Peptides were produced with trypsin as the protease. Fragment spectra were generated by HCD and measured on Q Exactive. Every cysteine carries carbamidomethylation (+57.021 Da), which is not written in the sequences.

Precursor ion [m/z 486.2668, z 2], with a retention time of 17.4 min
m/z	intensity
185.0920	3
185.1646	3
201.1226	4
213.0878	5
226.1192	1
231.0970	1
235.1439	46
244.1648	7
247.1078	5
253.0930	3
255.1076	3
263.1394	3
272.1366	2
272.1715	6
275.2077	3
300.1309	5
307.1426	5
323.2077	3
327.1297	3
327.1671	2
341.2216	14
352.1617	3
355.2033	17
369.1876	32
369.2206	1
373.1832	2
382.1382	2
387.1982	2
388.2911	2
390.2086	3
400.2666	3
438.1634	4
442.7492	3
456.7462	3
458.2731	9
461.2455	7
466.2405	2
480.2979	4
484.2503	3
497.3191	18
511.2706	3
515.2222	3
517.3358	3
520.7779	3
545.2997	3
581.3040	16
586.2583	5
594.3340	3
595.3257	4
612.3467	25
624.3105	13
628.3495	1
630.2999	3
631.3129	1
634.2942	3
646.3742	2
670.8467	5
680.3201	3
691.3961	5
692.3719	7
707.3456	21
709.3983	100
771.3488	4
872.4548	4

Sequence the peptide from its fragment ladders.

For the precursor at m/z 486.2668 in charge state 2+, the neutral mass is 970.519 Da.

In the y series, reading runs from the C-terminus and begins at water plus a proton (19.018):
y2 244.1648: +225.1470 = maybe K + P; order not shown
y3 341.2216: +97.0568 = P
y4 497.3191: +156.0975 = R
y5 612.3467: +115.0276 = D
y6 709.3983: +97.0516 = P
y7 872.4548: +163.0565 = Y
Step from the final y ion to the whole peptide (MH+): 99.07 = V

The b series goes from the N-terminus, and its starting value is a proton (1.007):
b2 263.1394: +262.1321 = maybe V + Y; order not shown
b 631.3129: +368.1735 = unidentified residues
MH+ minus water minus the last b ion: 322.20 = unidentified residues

Together the steps give VYPDRP[225.1470], with each open stretch written as its mass.

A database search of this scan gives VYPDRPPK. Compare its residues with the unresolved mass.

- PK: calculated 225.148, observed 225.1470
The whole peptide comes to 970.524 Da, against 970.519 measured.

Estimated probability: 0.90
Annotated peaks: 244.1648: y2; 341.2216: y3; 497.3191: y4; 612.3467: y5; 709.3983: y6; 355.2033: y6²⁺; 872.4548: y7; 263.1394: b2; 631.3129: b5; 323.2077: y3-H2O; 480.2979: y4-NH3; 594.3340: y5-H2O; 595.3257: y5-NH3; 691.3961: y6-H2O; 692.3719: y6-NH3; 235.1439: a2; 185.0920: internal-PD-CO; 213.0878: internal-PD; 272.1366: internal-DR; 369.1876: internal-PDR; 466.2405: internal-PDRP